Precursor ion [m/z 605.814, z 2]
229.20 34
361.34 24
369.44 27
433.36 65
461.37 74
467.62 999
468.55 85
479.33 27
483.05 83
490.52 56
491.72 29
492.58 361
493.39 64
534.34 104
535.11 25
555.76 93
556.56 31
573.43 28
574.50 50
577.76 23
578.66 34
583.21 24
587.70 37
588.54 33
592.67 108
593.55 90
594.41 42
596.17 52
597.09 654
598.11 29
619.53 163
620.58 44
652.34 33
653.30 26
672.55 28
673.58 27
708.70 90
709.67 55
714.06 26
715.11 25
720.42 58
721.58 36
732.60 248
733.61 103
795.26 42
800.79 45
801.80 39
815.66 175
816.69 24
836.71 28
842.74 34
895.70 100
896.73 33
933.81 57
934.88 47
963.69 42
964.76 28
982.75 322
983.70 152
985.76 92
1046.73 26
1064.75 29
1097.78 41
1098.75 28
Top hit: LDSYLEELTK (0.99)
Modifications: none; Elemental formula: C54H87N11O20; Calculated monoisotopic mass: 1209.6129 Da; Matched intensity: 43%; Cleavages seen: 9 of 9; Residues whose order the peaks leave open: none
Fragment assignments: y3 +LTK 361.34; y4 +E 490.52; y5 +E 619.53; y6 +L 732.60; y7 +Y 895.70; y8 +S 982.75; y9 +D 1097.78; b4 479.33; b5 +L 592.67; b6 +E 721.58; b8 +EL 963.69; b9 +T 1064.75; y8-H2O++ 483.05; b4-H2O 461.37; b5-H2O 574.50; b9-H2O 1046.73; precursor-H2O++ 597.09; y5 isotope 620.58; y6 isotope 733.61; y7 isotope 896.73; y8 isotope 983.70; y9 isotope 1098.75

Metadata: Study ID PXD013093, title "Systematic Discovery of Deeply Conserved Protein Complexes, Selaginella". The analysed material came from Selaginella moellendorffii. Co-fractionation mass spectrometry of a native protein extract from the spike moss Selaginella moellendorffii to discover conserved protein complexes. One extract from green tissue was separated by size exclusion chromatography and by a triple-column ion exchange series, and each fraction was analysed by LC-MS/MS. Sample conditions: run type: fraction series; material: green tissue; extract: native protein extract, size exclusion chromatography; fraction: SEC fraction 23. The digestion used trypsin. Mass spectrometer: Orbitrap Fusion Lumos. MS2 resolution: low (0.5 m/z tolerance).